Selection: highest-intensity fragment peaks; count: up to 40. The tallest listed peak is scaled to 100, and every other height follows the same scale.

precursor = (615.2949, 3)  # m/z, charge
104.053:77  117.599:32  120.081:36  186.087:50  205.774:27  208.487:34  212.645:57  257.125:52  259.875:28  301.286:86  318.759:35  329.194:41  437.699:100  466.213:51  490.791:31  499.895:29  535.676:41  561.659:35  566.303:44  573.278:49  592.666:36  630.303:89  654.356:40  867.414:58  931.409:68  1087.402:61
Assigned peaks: 329.194: y_3 +GPR, 573.278: y_5 +PM[Oxidation], 630.303: y_6 +G, 437.699: y_8(2+) +PM[Oxidation], 931.409: y_9 +G, 466.213: y_9(2+), 186.087: b_3 +AGG, 257.125: b_4 +A, 654.356: b_8, 566.303: y_6-CH4SO, 867.414: y_9-CH4SO, 104.053: imm(M)
Top hit: AGGAQLGVMQGPM[Oxidation]GPM[Oxidation]GPR (0.90)
Modified residues: oxidation on M13 and oxidation on M16; Molecular formula: C75H126N24O24S3; Theoretical neutral mass: 1842.8539 Da; Precursor mass error: +4.9 ppm; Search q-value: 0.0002; Species: Homo sapiens; Observed mass: 1842.863 Da

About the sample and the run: Material from Homo sapiens was analysed. Sample conditions: material: articular cartilage; clinical group: normal (Collins grade 0-1); treatment: no treatment; time: 21 days culture; medium: low-glucose phenol red-free DMEM. The proteins had been digested by trypsin. Setup: Q Exactive HF-X, HCD.